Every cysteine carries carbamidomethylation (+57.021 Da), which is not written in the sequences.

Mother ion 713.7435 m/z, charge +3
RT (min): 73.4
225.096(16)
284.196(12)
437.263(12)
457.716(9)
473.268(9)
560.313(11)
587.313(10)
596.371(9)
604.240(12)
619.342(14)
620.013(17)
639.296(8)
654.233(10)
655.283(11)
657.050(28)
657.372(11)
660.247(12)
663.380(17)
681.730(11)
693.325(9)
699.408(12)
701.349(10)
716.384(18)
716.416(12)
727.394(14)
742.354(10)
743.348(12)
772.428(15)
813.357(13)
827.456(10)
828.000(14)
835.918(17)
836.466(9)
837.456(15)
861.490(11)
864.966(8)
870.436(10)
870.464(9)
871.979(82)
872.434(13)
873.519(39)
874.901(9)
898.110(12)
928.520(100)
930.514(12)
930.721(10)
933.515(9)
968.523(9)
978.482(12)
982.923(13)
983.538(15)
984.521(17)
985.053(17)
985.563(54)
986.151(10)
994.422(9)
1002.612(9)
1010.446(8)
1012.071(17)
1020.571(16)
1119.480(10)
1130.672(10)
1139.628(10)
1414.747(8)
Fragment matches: 284.196 b3+, 437.263 y7++, 596.371 b6+, 663.380 y5+, 699.408 int. PLVFLE, 772.428 y12++, 827.456 y13-H2O++, 836.466 y13++, 871.979 y14++, 873.519 y7+, 928.520 y15++, 985.053 y16++, 1012.071 y17-NH3++, 1020.571 y17++, 1130.672 y9+
Likeliest peptide: VAILAQLYHEKPLVFLER (confidence 99%)
Mods: none; Chemical formula: C102H163N25O25; Theoretical neutral mass: 2138.2252 Da; Error: -7.7 ppm; Matched intensity: 38%; Bond coverage: 9 of 17; From protein: Coiled-coil domain-containing protein 97 (CCDC97, Q96F63); Residues: 93-110; Protein's organism: Homo sapiens; Observed mass: 2138.209 Da; Order not shown by the fragments: L7-H9, E10-K11, P12-L13, V14-R18

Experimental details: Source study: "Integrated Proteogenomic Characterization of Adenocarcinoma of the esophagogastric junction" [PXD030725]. Organism(s): Homo sapiens. Conditions of this sample: material: esophagogastric junction tissue. Protease: trypsin. MS instrument: autoflex.